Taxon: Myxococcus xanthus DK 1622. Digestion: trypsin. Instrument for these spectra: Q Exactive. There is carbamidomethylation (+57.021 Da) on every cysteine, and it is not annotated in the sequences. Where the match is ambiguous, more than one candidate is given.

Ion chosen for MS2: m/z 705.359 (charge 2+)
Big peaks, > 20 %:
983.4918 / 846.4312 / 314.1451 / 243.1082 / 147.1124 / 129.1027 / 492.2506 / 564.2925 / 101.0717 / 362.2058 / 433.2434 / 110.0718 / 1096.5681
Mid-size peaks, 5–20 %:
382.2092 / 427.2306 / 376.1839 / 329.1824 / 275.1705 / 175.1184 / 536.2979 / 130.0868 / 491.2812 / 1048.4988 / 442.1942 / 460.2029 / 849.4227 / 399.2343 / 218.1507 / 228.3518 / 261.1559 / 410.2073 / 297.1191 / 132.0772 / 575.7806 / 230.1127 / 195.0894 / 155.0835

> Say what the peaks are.
ion	m/z
y10+	983.4918
y9+	846.4312
b4+	314.1451
b3+	243.1082
y1+	147.1124
y1-H2O+	129.1027
y10++	492.2506
b6+	564.2925
immonium Q	101.0717
y4+	362.2058
y5+	433.2434
immonium H	110.0718
y11+	1096.5681
b5+	427.2306
y3+	275.1705
a6+	536.2979
y1-NH3+	130.0868
b11+	1048.4988
b9+	849.4227
a5+	399.2343
y2+	218.1507
b5-NH3+	410.2073
b4-NH3+	297.1191
HG internal	195.0894

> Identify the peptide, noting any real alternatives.
GGQALHGEVQASGAK
Match probability: 99%

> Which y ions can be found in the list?
y1, y2, y3, y4, y5, y9, y10 and y11.

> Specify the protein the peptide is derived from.
UDP-N-acetylglucosamine 1-carboxyvinyltransferase (murA, Q1D2Q7), residues 8 to 22.